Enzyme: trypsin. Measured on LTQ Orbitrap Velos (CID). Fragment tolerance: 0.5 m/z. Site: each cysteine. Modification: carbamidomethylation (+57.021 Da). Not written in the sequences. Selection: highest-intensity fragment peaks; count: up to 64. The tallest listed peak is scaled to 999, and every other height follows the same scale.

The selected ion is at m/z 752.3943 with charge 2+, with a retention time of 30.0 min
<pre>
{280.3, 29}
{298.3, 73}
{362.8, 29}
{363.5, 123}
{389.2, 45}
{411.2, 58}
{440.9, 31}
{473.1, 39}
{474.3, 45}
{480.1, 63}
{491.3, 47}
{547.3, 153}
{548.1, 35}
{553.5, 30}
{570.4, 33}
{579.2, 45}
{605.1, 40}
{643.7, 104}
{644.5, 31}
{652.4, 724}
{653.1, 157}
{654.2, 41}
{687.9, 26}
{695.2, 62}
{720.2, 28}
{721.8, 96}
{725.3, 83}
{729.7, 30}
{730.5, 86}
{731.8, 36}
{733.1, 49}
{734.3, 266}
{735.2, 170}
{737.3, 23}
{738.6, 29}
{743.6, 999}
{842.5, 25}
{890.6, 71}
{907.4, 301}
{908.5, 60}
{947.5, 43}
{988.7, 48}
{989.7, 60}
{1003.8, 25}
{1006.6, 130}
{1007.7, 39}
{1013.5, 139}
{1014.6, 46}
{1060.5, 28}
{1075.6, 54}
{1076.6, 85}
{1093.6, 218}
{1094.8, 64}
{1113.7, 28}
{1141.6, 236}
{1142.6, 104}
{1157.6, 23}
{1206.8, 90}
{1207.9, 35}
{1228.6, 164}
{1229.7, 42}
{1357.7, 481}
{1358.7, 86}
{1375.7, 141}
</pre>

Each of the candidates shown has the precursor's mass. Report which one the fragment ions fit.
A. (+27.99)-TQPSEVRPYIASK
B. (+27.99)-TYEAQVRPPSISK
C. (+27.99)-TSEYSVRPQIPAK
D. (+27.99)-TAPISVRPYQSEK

D, namely (+27.99)-TAPISVRPYQSEK. For the b and y ions, the match counts are 2 for A, 5 for B, 9 for C and 16 for D.

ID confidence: fairly confident, 90%
Assigned peaks: {"y3 +SEK": 363.5, "y4 +Q": 491.3, "y7 +RPY": 907.4, "y8 +V": 1006.6, "y9 +S": 1093.6, "y9 2+": 547.3, "y10 +I": 1206.8, "y11 2+ +P": 652.4, "y12 2+ +A": 687.9, "b3 +(+27.99)-TAP": 298.3, "b4 +I": 411.2, "b9": 1013.5, "b10 +Q": 1141.6, "b11 +S": 1228.6, "b12 +E": 1357.7, "y4-NH3": 474.3, "y6-NH3": 734.3, "y7-NH3": 890.6, "y8-H2O": 988.7, "y8-NH3": 989.7, "y9-H2O": 1075.6, "y9-NH3": 1076.6, "y11-H2O 2+": 643.7, "b3-H2O": 280.3, "a10": 1113.7, "prec-H2O 2+": 743.6, "y7 isotope": 908.5, "y8 isotope": 1007.7, "b9 isotope": 1014.6, "y9 isotope": 1094.8, "b10 isotope": 1142.6, "y10 isotope": 1207.9, "b11 isotope": 1229.7, "b12 isotope": 1358.7}